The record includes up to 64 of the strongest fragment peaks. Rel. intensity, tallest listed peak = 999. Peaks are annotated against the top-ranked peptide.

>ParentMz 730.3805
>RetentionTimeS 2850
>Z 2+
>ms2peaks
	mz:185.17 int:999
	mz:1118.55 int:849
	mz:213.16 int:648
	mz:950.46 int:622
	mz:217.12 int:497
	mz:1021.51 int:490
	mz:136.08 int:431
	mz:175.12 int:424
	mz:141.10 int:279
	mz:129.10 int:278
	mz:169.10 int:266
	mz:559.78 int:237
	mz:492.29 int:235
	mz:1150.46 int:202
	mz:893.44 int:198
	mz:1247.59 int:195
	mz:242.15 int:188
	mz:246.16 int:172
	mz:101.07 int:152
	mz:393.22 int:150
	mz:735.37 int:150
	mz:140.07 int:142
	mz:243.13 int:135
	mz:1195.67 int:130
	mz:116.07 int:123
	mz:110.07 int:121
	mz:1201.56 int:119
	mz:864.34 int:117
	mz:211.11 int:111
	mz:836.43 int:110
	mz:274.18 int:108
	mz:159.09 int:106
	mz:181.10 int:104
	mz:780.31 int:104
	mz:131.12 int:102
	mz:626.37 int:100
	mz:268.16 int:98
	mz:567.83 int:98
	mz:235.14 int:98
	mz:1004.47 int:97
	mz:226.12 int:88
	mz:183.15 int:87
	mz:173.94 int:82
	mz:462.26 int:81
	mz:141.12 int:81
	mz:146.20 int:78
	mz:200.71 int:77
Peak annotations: int. PA-CO = 141.10; int. PA = 169.10; y(1) = 175.12; a(2) = 185.17; b(2) = 213.16; int. PAG = 226.12; int. IE = 243.13; y(2) = 246.16; y(3) = 393.22; y(4) = 492.29; y(11)++ = 559.78; y(6) = 735.37; y(7) = 836.43; y(8) = 893.44; y(9) = 950.46; y(10)-NH3 = 1004.47; y(10) = 1021.51; y(11) = 1118.55; y(12) = 1247.59
Candidate: VIEPAGGTNEVFAR
Confidence in the match: confident
Mods: none
Matched intensity: 61%
Measured neutral mass: 1458.746 Da
Order taken from the database: V1-I2, N9-E10

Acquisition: Protease used: trypsin. Measured on Q Exactive (HCD).